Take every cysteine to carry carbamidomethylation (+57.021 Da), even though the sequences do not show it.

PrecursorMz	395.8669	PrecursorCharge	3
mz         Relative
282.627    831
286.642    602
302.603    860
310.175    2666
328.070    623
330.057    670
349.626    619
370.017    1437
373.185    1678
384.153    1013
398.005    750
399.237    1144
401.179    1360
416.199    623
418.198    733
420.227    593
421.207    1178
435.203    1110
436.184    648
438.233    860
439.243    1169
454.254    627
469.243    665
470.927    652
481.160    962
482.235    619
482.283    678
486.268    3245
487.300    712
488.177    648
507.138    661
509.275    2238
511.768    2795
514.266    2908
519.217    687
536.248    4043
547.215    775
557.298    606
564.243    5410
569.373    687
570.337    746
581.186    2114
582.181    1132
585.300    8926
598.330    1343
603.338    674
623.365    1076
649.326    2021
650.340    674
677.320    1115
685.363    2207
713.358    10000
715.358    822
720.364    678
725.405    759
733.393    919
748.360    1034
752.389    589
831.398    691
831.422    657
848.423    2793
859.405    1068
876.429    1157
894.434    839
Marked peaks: 310.18 y2; 438.23 y3; 509.28 y4; 454.25 y7 2+; 511.77 y8 2+; 435.20 b3; 564.24 b4; 282.63 b4 2+; 677.32 b5; 748.36 b6; 876.43 b7; 420.23 y3-H2O; 421.21 y3-NH3; 733.39 y6-H2O; 547.22 b4-NH3; 859.41 b7-NH3; 536.25 a4; 848.42 a7; 399.24 REI internal; 401.18 DRE internal; 514.27 DREI internal
Peptide: YDREIAQYK
Confidence in the match: 99%
Elemental formula: C53H80N14O17 | Matched intensity: 39% | Cleavages seen: 7 of 8 | Source protein: HMG box domain-containing protein (EDS130_LOCUS475, A0A813MP65) | Neutral mass: 1184.579 Da | Order not fixed by the main ion series: Y8-K9

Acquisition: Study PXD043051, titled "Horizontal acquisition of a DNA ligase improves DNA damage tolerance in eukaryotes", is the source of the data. Taxonomy: Adineta vaga. Sample details: material: whole animal soluble protein extract. Proteolysis was carried out with trypsin. Instrument for these spectra: timsTOF Pro.